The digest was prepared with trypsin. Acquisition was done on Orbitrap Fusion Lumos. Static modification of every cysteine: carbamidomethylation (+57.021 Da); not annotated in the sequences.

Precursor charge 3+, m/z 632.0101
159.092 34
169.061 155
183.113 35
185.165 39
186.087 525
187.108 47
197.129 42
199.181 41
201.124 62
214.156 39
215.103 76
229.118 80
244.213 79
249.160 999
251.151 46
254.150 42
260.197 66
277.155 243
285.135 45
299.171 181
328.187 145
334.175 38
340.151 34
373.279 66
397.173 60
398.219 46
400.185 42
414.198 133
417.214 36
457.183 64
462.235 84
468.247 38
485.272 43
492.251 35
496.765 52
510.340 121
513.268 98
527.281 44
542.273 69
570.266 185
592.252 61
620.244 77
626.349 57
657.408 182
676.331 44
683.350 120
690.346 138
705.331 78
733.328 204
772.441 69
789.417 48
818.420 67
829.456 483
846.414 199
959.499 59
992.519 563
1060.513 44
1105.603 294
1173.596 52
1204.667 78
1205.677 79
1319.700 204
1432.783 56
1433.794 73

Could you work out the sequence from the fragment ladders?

For the precursor at m/z 632.0101 in charge state 3+, the neutral mass is 1893.008 Da.

y-ion ladder, read starting at the C-terminus, from H2O plus a proton (19.018):
y2 260.197: +241.179 = a mass that would fit K + L/I
y3 373.279: +113.082 = L/I
y4 510.340: +137.061 = H
y5 657.408: +147.068 = F
y6 772.441: +115.033 = D
y7 829.456: +57.015 = G
y8 992.519: +163.063 = Y
y9 1105.603: +113.084 = L/I
y10 1204.667: +99.064 = V
y11 1319.700: +115.033 = D
y12 1432.783: +113.083 = L/I
Step from the final y ion to the whole peptide (MH+): 461.23 = a gap, left open

The b ladder begins at 1.007 (a proton) and is read from the N-terminus:
b2 277.155: +276.148 = a mass that would fit L/I + Y
b3 334.175: +57.020 = G
b4 462.235: +128.060 = Q
b6 690.346: +228.111 = a mass that would fit D + L/I, or E + V, or M + P
b7 789.417: +99.071 = V

That gives [276.148]GQLDVLYGDFHL[241.179]; these steps do not settle the rest. Leu and Ile weigh the same, so both are written L.

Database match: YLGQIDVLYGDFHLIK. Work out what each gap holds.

Gap 276.148 -> YL (276.147)
Gap 241.179 -> IK (241.179)
Peptide mass: 1893.004 Da (calculated).

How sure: confident
Marked peaks:
y2: 260.197
y3: 373.279
y4: 510.340
y5: 657.408
y6: 772.441
y7: 829.456
y8: 992.519
y8^2+: 496.765
y9: 1105.603
y10: 1204.667
y11: 1319.700
y12: 1432.783
b2: 277.155
b3: 334.175
b4: 462.235
b6: 690.346
b7: 789.417
a2: 249.160
internal-GQ: 186.087
internal-DV-28: 187.108
internal-ID-28: 201.124
internal-DV: 215.103
internal-ID: 229.118
internal-HL: 251.151
internal-FH: 285.135
internal-LGQ: 299.171
internal-IDV: 328.187
internal-FHL: 398.219
internal-GQID: 414.198
internal-GDFH: 457.183
y10 M+1: 1205.677
y12 M+1: 1433.794